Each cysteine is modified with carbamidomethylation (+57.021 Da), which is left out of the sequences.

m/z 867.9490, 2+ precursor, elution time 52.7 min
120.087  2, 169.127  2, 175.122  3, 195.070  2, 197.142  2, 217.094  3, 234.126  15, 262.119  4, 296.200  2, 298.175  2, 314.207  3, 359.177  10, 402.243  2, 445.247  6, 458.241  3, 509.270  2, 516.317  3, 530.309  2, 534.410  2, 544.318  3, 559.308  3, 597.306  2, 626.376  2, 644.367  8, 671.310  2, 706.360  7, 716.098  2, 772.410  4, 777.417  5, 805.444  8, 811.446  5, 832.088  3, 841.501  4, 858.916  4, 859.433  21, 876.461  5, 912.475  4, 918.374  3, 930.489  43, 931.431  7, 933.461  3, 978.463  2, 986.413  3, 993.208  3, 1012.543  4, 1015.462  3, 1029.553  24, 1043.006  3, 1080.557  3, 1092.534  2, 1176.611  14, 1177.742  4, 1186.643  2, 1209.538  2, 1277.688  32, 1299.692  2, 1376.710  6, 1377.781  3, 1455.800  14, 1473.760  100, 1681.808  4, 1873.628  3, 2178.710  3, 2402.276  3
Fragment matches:
m/z 175.122: y1 +R
m/z 402.243: y3 +NL
m/z 530.309: y4 +Q
m/z 772.410: y6 +QN
m/z 859.433: y7 +S
m/z 930.489: y8 +A
m/z 1029.553: y9 +V
m/z 1176.611: y10 +F
m/z 1376.710: y12 +VT
m/z 1473.760: y13 +P
m/z 262.119: b2 +NF
m/z 359.177: b3 +P
m/z 458.241: b4 +V
m/z 706.360: b6 +TF
m/z 876.461: b8 +VA
m/z 912.475: y8-H2O
m/z 234.126: a2
m/z 298.175: internal PVT
m/z 445.247: internal FPVT
m/z 544.318: internal PVTFV
Peptide candidates:
1. NFPVTFVASQNQNLR	99%
Mods: none
Calculated monoisotopic mass: 1733.8849 Da
Error: -0.8 ppm
Share of listed intensity explained: 61%
Specificity: one end was not made by the enzyme

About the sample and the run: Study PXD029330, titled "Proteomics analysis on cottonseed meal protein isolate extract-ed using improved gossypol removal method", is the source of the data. In terms of species, the sample is from Gossypium hirsutum. Experimental condition: material: cottonseed meal protein isolate; treatment: gossypol removal (phosphoric acid in ethanol). The proteins underwent trypsin digestion. Measured on TripleTOF 6600.